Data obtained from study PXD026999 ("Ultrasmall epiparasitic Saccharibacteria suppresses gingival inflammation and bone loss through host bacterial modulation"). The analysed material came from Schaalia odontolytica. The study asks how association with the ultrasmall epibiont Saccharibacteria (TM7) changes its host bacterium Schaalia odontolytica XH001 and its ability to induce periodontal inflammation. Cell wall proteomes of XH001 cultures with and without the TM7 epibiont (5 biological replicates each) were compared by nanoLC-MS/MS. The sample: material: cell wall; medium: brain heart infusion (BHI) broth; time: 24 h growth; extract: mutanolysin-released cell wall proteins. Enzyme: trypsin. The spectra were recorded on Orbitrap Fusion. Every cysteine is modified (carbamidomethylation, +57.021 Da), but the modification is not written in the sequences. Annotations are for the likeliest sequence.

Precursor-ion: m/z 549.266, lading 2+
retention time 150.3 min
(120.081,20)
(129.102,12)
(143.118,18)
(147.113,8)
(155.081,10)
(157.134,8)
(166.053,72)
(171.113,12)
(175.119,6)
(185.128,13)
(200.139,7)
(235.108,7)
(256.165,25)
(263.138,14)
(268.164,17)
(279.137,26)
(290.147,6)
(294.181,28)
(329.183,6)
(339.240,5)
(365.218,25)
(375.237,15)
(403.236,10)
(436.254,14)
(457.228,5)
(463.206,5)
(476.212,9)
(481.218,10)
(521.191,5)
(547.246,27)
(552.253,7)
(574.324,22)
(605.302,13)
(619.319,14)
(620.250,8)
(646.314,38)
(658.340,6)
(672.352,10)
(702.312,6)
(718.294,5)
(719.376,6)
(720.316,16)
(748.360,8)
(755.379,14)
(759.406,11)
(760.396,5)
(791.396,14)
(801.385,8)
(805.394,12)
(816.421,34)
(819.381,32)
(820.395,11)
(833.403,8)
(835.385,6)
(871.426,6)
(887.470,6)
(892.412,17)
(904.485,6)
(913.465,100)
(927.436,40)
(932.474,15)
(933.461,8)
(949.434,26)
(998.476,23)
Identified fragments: 166.05 y1 +M[+15.9949], 279.14 y2 +I, 200.14 b2 +AK, 329.18 b3 +E, 605.30 b5 +FE, 720.32 b6 +D, 819.38 b7 +V, 932.47 b8 +I, 702.31 b6-H2O, 801.39 b7-H2O, 791.40 a7, 457.23 int EDVI, 521.19 int EFED, 120.08 imm F
Putative peptide: AKEFEDVIM[+15.9949]
Match probability: 99%
Runners-up: none
Modifications: oxidation on M9 | Molecular formula: C48H76N10O17S | Share of listed intensity explained: 24% | Protein: Fumarate hydratase class II (fumC, A0A857A616) | Protein's organism: Schaalia odontolytica | Measured neutral mass: 1096.517 Da